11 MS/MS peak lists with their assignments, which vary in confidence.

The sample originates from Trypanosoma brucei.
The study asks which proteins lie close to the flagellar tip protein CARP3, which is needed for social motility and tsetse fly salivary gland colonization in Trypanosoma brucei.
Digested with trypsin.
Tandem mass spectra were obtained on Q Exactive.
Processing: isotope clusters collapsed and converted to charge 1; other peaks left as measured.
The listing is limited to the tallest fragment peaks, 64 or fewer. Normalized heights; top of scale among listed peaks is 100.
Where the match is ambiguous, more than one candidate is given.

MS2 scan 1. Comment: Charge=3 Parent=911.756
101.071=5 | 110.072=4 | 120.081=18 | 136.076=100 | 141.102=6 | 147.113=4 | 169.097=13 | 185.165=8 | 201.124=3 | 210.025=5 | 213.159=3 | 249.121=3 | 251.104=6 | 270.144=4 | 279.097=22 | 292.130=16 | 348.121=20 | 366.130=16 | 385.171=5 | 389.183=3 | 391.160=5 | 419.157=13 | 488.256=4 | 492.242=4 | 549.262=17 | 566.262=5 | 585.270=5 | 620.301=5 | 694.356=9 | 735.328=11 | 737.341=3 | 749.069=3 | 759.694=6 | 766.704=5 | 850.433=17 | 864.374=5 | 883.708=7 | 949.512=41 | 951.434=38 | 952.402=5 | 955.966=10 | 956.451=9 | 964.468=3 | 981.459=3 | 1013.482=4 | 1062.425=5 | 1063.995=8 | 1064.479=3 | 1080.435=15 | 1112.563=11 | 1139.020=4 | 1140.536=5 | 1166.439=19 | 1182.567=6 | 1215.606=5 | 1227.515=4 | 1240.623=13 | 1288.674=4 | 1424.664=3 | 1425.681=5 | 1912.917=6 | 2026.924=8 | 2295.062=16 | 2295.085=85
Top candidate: VISGHLDGAVYQYTFESEDAGGGSGSK isolated at M+2
P(correct): 99%
Protein's organism: Trypanosoma brucei
Interpreted peaks:
y1: 147.113
y6: 492.242
y7: 549.262
y8: 620.301
y9: 735.328
y10: 864.374
y12: 1080.435
y13: 1227.515
b2: 213.159
b9: 850.433
b10: 949.512
b11: 1112.563
b12: 1240.623
y12-H2O: 1062.425
a2: 185.165
imm. Q: 101.071
imm. H: 110.072
imm. F: 120.081
imm. Y: 136.076

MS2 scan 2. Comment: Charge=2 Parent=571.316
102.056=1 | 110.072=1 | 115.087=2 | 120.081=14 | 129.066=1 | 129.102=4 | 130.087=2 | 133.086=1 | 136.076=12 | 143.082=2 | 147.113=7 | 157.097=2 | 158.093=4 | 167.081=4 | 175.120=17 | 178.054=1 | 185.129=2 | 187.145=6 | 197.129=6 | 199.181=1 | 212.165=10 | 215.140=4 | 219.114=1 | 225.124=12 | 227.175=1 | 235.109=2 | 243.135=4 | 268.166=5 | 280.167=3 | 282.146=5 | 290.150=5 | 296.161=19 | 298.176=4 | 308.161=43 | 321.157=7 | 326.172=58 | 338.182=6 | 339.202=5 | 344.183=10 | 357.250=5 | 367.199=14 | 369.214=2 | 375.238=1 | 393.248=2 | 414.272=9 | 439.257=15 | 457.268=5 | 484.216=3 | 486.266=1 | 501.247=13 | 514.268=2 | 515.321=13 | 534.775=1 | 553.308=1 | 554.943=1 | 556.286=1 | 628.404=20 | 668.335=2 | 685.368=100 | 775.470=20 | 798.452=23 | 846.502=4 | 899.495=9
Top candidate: (fo)-LTTILAYYR
P(correct): 85%
Protein's organism: Trypanosoma brucei
Interpreted peaks:
y1: 175.120
y2: 338.182
y3: 501.247
y5: 685.368
y6: 798.452
y7: 899.495
b2: 243.135
b3: 344.183
b4: 457.268
y1-NH3: 158.093
y2-NH3: 321.157
y3-NH3: 484.216
b2-H2O: 225.124
b3-H2O: 326.172
b4-H2O: 439.257
a2: 215.140
int LA: 185.129
int IL-CO: 199.181
int IL: 227.175
int AY: 235.109
imm. Y: 136.076

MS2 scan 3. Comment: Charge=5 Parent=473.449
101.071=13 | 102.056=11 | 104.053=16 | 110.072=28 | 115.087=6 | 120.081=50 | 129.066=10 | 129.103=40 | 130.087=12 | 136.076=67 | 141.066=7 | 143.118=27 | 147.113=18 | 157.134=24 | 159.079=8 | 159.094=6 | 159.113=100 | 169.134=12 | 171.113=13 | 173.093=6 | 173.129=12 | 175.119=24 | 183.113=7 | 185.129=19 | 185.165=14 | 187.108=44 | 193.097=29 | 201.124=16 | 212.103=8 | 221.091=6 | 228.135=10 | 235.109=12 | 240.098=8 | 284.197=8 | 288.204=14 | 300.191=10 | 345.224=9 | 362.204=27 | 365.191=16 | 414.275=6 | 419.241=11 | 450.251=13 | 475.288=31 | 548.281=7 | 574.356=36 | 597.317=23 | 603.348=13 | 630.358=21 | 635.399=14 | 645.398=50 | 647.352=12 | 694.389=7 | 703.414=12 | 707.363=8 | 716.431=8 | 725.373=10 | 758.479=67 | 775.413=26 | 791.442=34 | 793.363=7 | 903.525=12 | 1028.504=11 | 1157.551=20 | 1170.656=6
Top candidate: LNHPAPHFNEVALMPNGTFKK isolated at M+1
P(correct): 90%
Protein's organism: Trypanosoma brucei
Interpreted peaks:
y1: 147.113
y6: 694.389
y7: 791.442
b2: 228.135
b3: 365.191
b9: 1028.504
b10: 1157.551
y1-H2O: 129.103
y1-NH3: 130.087
imm. E: 102.056
imm. M: 104.053
imm. H: 110.072
imm. F: 120.081

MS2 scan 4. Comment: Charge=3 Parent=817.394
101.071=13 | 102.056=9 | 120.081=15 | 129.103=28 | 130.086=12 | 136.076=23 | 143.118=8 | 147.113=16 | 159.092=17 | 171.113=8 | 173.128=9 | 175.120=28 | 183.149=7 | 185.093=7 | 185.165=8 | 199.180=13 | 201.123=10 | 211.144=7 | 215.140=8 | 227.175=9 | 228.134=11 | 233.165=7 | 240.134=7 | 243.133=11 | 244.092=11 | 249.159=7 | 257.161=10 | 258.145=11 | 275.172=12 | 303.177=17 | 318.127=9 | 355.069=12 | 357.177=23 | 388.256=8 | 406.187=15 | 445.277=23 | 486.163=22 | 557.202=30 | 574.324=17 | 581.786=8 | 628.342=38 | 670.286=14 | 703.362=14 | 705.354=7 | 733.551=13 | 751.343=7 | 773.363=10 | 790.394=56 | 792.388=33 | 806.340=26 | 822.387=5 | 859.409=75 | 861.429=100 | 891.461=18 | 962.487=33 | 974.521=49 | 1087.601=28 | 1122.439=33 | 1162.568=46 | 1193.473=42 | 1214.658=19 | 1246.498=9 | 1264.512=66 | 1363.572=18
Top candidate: TTDC(pam)SQVSDGGAAVILASEEGLQK
P(correct): 70%
Interpreted peaks:
y1: 147.113
y2: 275.172
y3: 388.256
y4: 445.277
y5: 574.324
y6: 703.362
y7: 790.394
y8: 861.429
y9: 974.521
y10: 1087.601
b3: 318.127
b7: 806.340
b11: 1122.439
b12: 1193.473
b13: 1264.512
b14: 1363.572
y1-H2O: 129.103
y1-NH3: 130.086
y2-H2O: 257.161
y2-NH3: 258.145
y7-NH3: 773.363
b2-H2O: 185.093
b13-H2O: 1246.498
int AV-CO: 143.118
int AV: 171.113
int IL-CO: 199.180
int IL: 227.175
int QV: 228.134
imm. Q: 101.071
imm. E: 102.056

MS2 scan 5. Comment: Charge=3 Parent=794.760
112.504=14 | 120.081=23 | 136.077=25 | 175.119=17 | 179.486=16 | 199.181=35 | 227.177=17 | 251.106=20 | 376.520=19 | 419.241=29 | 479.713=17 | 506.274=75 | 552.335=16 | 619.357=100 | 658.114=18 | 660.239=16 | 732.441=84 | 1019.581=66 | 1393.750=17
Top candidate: LIEYGIMPATC(cam)ISSIILSPFR isolated at M+1
P(correct): 90%
Protein's organism: Trypanosoma brucei
Interpreted peaks:
y1: 175.119
y3: 419.241
y4: 506.274
y5: 619.357
y6: 732.441
y9: 1019.581
y12: 1393.750
b2: 227.177
a2: 199.181
imm. F: 120.081
imm. Y: 136.077

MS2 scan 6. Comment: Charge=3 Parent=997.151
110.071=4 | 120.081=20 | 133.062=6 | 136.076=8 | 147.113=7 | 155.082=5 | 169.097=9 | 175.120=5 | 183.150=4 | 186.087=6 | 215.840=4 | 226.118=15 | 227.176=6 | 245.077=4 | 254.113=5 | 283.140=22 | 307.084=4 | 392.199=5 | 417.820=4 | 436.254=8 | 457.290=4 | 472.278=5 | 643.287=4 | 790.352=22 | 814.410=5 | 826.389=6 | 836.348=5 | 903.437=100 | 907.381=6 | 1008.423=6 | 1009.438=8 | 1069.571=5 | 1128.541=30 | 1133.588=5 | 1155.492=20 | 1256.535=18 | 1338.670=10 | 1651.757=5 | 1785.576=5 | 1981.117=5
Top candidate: no peptide assigned

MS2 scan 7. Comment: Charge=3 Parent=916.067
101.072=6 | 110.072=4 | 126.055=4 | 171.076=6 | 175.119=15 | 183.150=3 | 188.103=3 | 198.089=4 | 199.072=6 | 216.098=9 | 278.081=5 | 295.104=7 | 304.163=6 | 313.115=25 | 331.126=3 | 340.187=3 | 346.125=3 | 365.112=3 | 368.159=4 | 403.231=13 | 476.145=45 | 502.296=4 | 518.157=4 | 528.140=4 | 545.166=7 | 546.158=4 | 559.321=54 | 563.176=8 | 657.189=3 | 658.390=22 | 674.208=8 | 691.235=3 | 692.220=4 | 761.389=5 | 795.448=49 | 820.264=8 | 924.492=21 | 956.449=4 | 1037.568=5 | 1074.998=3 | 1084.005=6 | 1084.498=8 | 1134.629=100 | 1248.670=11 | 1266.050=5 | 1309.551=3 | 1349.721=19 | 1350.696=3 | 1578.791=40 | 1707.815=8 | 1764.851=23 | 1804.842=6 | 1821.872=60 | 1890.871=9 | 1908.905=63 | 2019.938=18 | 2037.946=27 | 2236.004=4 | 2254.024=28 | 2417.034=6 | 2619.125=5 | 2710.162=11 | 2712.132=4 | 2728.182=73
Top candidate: QSNM(diox)SEESGGEGGDTNPLEHVGVVER
P(correct): 90%
Protein's organism: Trypanosoma brucei
Interpreted peaks:
y1: 175.119
y2: 304.163
y3: 403.231
y4: 502.296
y5: 559.321
y6: 658.390
y7: 795.448
y8: 924.492
y9: 1037.568
y10: 1134.629
y11: 1248.670
y12: 1349.721
y14++: 761.389
y15: 1578.791
y17: 1764.851
y18: 1821.872
y19: 1908.905
y20: 2037.946
y21++: 1084.005
y22: 2254.024
y24++: 1266.050
b2: 216.098
y18-NH3: 1804.842
y20-H2O: 2019.938
y21-H2O++: 1074.998
y22-H2O: 2236.004
b2-H2O: 198.089
b2-NH3: 199.072
b3-NH3: 313.115
b4-NH3: 476.145
b5-NH3: 563.176
b6-H2O: 691.235
b6-NH3: 692.220
a1: 101.072
a2: 188.103
int NM(diox): 278.081
int DTN: 331.126
int PLE: 340.187
int SEE: 346.125
int SNM(diox): 365.112
imm. H: 110.072
y21++ isotope: 1084.498

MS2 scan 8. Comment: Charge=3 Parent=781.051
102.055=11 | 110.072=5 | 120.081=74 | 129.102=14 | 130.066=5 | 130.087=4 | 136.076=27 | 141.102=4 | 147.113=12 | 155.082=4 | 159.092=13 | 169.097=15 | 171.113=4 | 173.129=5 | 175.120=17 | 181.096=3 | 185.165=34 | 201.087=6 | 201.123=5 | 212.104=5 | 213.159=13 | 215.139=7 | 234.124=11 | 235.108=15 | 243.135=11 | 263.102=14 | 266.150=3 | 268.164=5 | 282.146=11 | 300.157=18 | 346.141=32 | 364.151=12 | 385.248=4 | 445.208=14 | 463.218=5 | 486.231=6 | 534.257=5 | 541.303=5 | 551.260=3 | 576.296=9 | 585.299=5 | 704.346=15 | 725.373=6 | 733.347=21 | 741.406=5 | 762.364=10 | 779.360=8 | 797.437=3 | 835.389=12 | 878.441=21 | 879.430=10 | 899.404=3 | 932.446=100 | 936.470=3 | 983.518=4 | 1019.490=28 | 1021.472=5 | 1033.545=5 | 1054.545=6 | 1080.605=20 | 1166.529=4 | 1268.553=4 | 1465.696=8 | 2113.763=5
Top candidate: DFTVIEGIPTTFSPMQQC(cam)LR isolated at M+1
P(correct): 99%
Protein's organism: Trypanosoma brucei
Interpreted peaks:
y1: 175.120
y5: 704.346
y6: 835.389
y7: 932.446
y8: 1019.490
y9: 1166.529
y12: 1465.696
y12++: 733.347
b2: 263.102
b3: 364.151
b4: 463.218
b5: 576.296
b7: 762.364
b3-H2O: 346.141
b4-H2O: 445.208
a2: 235.108
int GI: 171.113
int TV-CO: 173.129
int VI-CO: 185.165
int TV: 201.123
int VI: 213.159
int IE-CO: 215.139
int IE: 243.135
int GIP: 268.164
int IEG-H2O: 282.146
int IEG: 300.157
int PTTFS: 534.257
imm. E: 102.055
imm. F: 120.081

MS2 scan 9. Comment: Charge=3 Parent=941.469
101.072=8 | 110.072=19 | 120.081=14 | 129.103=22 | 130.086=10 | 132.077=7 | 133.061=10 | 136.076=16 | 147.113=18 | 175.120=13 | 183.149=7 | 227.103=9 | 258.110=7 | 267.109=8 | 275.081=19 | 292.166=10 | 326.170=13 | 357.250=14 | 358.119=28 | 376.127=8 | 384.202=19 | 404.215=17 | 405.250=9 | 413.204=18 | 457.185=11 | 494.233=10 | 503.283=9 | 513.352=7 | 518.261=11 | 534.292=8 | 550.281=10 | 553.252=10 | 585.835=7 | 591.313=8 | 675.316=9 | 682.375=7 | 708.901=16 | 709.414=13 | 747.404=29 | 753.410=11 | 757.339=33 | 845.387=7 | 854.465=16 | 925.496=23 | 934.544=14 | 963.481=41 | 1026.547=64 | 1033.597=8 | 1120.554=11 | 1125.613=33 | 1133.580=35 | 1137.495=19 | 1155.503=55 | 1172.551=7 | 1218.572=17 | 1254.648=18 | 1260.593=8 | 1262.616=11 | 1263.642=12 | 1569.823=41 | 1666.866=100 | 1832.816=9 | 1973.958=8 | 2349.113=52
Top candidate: ENSSSTPAHIMPPPIEGIESPFVGAEK isolated at M+1
P(correct): 90%
Protein's organism: Trypanosoma brucei
Interpreted peaks:
y1: 147.113
y4: 404.215
y5: 503.283
y7: 747.404
y9: 963.481
y11: 1133.580
y12: 1262.616
y15: 1569.823
y16: 1666.866
b11: 1155.503
b13++: 675.316
y1-H2O: 129.103
y1-NH3: 130.086
b11-H2O: 1137.495
int GAE: 258.110
int PPP: 292.166
int PPPI: 405.250
int PPPIE: 534.292
int PAHIM: 550.281
int PPPIEG: 591.313
imm. H: 110.072
imm. F: 120.081

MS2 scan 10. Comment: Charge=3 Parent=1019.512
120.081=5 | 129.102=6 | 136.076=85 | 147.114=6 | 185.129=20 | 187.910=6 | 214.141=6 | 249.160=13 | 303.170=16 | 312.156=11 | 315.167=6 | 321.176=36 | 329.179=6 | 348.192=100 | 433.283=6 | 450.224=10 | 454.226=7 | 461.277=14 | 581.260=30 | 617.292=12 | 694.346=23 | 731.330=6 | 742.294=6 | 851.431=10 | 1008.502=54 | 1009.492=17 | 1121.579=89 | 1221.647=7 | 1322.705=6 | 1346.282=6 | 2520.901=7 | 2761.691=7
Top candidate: IAYIPDVAAYVSN(deam)GGGADTVISNLLMESSK
P(correct): 50%
Next best: IAYIPDVAAYVSNGGGADTVISNLLMESSK isolated at M+1, 25%
Interpreted peaks (first sequence):
y1: 147.114
y3: 321.176
y4: 450.224
y5: 581.260
y6: 694.346
y9: 1008.502
y10: 1121.579
b2: 185.129
b3: 348.192
b4: 461.277
y1-H2O: 129.102
y3-H2O: 303.170
a4: 433.283
int PDV: 312.156
int ISN: 315.167
int PDVAAY: 617.292
imm. Y: 136.076

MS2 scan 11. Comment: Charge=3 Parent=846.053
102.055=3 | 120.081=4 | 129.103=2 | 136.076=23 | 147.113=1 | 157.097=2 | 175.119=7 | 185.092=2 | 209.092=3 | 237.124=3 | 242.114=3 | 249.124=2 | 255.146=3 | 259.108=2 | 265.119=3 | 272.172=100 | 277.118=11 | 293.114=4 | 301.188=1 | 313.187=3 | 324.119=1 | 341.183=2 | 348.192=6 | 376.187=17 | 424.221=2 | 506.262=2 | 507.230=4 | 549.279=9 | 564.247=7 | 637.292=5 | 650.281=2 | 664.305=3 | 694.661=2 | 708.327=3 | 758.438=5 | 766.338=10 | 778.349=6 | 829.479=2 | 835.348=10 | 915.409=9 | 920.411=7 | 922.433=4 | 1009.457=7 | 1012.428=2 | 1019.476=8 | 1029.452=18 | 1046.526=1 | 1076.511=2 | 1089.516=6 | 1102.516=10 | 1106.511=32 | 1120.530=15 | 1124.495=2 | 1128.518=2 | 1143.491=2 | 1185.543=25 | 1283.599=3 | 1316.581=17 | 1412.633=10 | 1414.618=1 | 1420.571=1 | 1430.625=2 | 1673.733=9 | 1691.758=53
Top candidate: Q(deam)PDPIDRDVTYEPSGVESYDPR
P(correct): 85%
Protein's organism: Trypanosoma brucei
Interpreted peaks:
y1: 175.119
y2: 272.172
y5: 637.292
y6: 766.338
y8: 922.433
y9: 1009.457
y10: 1106.511
y2-NH3: 255.146
b2-H2O: 209.092
b3-H2O: 324.119
b8-H2O: 920.411
b9-H2O: 1019.476
b10-H2O: 1120.530
b11-H2O: 1283.599
b12-H2O: 1412.633
b20-NH3++: 1124.495
a1: 102.055
int GV-CO: 129.103
int GV: 157.097
int PS: 185.092
int TY-CO: 237.124
int PSG: 242.114
int TY: 265.119
int YE: 293.114
int PSGV: 341.183
imm. Y: 136.076